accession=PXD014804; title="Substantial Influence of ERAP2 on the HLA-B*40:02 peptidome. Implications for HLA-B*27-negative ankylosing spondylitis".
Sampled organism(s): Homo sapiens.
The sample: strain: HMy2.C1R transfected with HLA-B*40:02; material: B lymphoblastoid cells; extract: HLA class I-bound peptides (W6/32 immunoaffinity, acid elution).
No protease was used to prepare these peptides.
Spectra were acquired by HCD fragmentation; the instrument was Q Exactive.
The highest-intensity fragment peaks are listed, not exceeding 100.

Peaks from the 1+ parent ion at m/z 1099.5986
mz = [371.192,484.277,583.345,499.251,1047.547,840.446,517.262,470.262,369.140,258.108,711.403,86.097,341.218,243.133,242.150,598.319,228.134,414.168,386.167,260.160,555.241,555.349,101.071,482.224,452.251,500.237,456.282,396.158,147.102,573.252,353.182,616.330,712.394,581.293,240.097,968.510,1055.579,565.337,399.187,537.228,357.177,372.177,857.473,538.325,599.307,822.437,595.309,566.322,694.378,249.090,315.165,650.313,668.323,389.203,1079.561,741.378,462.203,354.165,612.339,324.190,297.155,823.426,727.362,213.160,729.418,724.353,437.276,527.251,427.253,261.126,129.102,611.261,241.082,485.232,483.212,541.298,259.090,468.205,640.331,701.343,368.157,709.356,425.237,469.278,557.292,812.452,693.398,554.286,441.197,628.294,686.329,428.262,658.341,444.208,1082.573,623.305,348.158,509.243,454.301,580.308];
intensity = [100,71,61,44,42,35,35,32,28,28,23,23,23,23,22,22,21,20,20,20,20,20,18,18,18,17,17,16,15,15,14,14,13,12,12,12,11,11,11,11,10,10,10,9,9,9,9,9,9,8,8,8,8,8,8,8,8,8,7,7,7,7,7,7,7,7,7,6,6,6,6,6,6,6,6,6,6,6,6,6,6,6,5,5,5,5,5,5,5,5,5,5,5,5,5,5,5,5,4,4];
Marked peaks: 371.192 b3, 484.277 b4, 583.345 b5, 499.251 y4-H2O, 840.446 b7, 517.262 y4, 470.262 internal-EQLV, 258.108 internal-EQ, 711.403 b6, 86.097 immonium L/I, 341.218 internal-QLV, 243.133 b2, 242.150 y2-H2O, 598.319 y5-H2O, 228.134 internal-VQ, 386.167 internal-QEQ, 260.160 y2, 555.349 a5, 101.071 immonium Q, 500.237 y4-NH3, 456.282 a4, 616.330 y5, 712.394 y6-NH3, 240.097 internal-EQ-H2O, 968.510 b8, 565.337 b5-H2O, 357.177 internal-VQE, 857.473 y7, 599.307 y5-NH3, 822.437 b7-H2O, 566.322 b5-NH3, 694.378 b6-NH3, 389.203 y3, 823.426 b7-NH3, 213.160 internal-LV, 729.418 y6, 485.232 internal-VQEQ, 368.157 internal-QEQ-H2O, 469.278 internal-QLVQ, 812.452 a7, 693.398 b6-H2O, 1082.573 precursor-NH3
ID: LEQLVQEQL
Est. probability: 99%
Elemental formula: C48H82N12O17; Protein match: Bcl-2-like protein 12 (BCL2L12, Q9HB09)